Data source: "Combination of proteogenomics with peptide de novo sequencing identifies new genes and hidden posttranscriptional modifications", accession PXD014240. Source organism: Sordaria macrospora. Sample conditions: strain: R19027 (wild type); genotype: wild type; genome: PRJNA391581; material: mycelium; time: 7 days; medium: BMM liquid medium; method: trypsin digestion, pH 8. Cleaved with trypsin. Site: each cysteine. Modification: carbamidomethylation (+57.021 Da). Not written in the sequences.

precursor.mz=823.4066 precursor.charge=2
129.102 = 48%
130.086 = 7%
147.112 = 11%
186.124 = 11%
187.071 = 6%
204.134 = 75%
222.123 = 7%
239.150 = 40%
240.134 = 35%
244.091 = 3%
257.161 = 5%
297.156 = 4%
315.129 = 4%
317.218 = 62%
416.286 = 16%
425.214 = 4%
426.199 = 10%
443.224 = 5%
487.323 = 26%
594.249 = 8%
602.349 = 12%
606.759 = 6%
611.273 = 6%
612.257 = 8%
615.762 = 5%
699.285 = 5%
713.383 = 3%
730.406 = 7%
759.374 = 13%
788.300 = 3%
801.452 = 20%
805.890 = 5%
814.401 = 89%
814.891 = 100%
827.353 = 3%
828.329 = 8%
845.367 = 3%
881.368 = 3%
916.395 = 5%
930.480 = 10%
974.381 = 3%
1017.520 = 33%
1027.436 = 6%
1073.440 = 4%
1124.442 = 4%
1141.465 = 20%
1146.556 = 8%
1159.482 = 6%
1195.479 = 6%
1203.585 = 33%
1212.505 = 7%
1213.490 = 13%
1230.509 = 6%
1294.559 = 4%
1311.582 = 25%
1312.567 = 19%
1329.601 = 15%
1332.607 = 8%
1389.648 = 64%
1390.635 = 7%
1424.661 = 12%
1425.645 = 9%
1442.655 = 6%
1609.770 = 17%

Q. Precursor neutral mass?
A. Computed: 1644.799 Da. Method: (m/z − 1.00728) × 2.

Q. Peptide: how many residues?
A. A total of 16 residues.

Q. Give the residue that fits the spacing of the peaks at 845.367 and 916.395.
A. The gap comes to 71.028. The residue that fits is alanine (A), residue mass 71.037.

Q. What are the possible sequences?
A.
* QKGEGESEAQDAVIGK (secure)

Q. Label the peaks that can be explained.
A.
y1	147.112
y2	204.134
y3	317.218
y4	416.286
y5	487.323
y6	602.349
y7	730.406
y8	801.452
y9	930.480
y10	1017.520
y11	1146.556
y12	1203.585
y13	1332.607
y14	1389.648
y15^2	759.374
b2	257.161
b4	443.224
b8	845.367
b9	916.395
b11	1159.482
b12	1230.509
b12^2	615.762
b13	1329.601
b14	1442.655
y1-H2O	129.102
y1-NH3	130.086
y2-H2O	186.124
y7-NH3	713.383
b2-H2O	239.150
b2-NH3	240.134
b3-NH3	297.156
b4-H2O	425.214
b4-NH3	426.199
b6-H2O	611.273
b6-NH3	612.257
b7-NH3	699.285
b8-H2O	827.353
b8-NH3	828.329
b10-NH3	1027.436
b11-H2O	1141.465
b12-H2O	1212.505
b12-NH3	1213.490
b12-H2O^2	606.759
b13-H2O	1311.582
b13-NH3	1312.567
b14-H2O	1424.661
b14-NH3	1425.645
prec-H2O^2	814.401
prec-NH3^2	814.891
int. GE	187.071
int. QD	244.091
int. AQD	315.129